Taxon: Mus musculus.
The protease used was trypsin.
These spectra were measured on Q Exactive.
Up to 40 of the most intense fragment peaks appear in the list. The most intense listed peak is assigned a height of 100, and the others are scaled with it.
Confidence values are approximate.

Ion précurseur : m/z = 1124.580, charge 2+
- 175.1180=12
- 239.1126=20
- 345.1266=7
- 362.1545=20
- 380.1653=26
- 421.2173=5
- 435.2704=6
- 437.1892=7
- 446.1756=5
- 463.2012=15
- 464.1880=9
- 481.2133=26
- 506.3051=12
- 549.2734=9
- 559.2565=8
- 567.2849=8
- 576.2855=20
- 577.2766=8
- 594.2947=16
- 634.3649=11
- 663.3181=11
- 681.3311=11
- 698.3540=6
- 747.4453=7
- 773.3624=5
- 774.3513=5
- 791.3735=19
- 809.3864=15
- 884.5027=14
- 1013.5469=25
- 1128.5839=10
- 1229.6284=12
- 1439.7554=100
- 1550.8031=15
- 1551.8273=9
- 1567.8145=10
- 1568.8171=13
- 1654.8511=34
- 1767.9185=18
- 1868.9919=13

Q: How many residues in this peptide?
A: It has 19 residues.

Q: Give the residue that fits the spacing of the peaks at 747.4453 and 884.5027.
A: The separation is 137.0574, consistent with histidine (H) at residue mass 137.0589.

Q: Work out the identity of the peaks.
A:
y1 175.12
internal-HT 239.11
b3-H2O 362.15
b3 380.17
y3 435.27
b4-H2O 463.20
b4-NH3 464.19
b4 481.21
y4 506.31
b5-H2O 576.29
b5-NH3 577.28
b5 594.29
y5 634.36
b6-H2O 663.32
b6 681.33
y6 747.45
b7-H2O 791.37
b7 809.39
y7 884.50
y8 1013.55
y9 1128.58
y10 1229.63
y12 1439.76
y13-NH3 1550.80
y13 1567.81
y13 13C 1568.82
y14 1654.85
y15 1767.92
y16 1868.99

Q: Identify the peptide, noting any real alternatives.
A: NQHTLSQPLTDEHLQALFR
ID confidence: 0.99

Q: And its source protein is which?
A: EPM2A-interacting protein 1 (Epm2aip1, Q8VEH5), residues 568 to 586.

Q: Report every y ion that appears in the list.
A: y1, y3, y4, y5, y6, y7, y8, y9, y10, y12, y13, y14, y15 and y16.

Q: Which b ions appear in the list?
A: b3, b4, b5, b6 and b7.

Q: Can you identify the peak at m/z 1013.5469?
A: You are looking at y8 at m/z 1013.5469, which corresponds to the last 8 residues (EHLQALFR), charge 1+.